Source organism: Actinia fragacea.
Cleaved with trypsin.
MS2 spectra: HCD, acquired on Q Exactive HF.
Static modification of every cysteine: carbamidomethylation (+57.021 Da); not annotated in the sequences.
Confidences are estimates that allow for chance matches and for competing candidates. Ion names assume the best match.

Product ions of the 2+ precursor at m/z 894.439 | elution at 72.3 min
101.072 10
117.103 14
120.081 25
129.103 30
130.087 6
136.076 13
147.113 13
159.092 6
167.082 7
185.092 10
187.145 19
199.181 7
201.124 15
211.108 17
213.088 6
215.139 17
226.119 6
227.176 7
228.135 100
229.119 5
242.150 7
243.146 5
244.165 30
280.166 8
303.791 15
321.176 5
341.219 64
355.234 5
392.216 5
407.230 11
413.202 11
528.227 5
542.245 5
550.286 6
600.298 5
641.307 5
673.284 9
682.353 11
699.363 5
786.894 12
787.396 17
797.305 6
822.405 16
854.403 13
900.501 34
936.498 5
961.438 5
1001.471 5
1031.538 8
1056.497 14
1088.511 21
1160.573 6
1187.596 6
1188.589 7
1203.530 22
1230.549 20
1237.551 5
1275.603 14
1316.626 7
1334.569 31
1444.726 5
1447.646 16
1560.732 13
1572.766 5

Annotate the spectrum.
101.072 -> immonium Q, 120.081 -> immonium F, 129.103 -> y1-H2O, 130.087 -> y1-NH3, 136.076 -> immonium Y, 147.113 -> y1, 199.181 -> internal-LI-CO, 211.108 -> b2-NH3, 227.176 -> internal-LI, 228.135 -> b2, 242.150 -> internal-QL, 244.165 -> y2, 341.219 -> b3, 355.234 -> internal-QLI, 407.230 -> y3, 682.353 -> y5, 787.396 -> b7, 854.403 -> y7, 1001.471 -> y8, 1088.511 -> y9, 1203.530 -> y10, 1334.569 -> y11, 1447.646 -> y12, 1560.732 -> y13

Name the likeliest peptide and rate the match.
VQLIMDSFGDQFYPK
How sure: 0.99

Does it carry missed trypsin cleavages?
None were missed.

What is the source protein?
X-ray repair cross-complementing protein 5 (LOC116290096, A0A6P8H938, Actinia tenebrosa), residues 634 to 648.

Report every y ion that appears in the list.
y1, y2, y3, y5, y7, y8, y9, y10, y11, y12 and y13.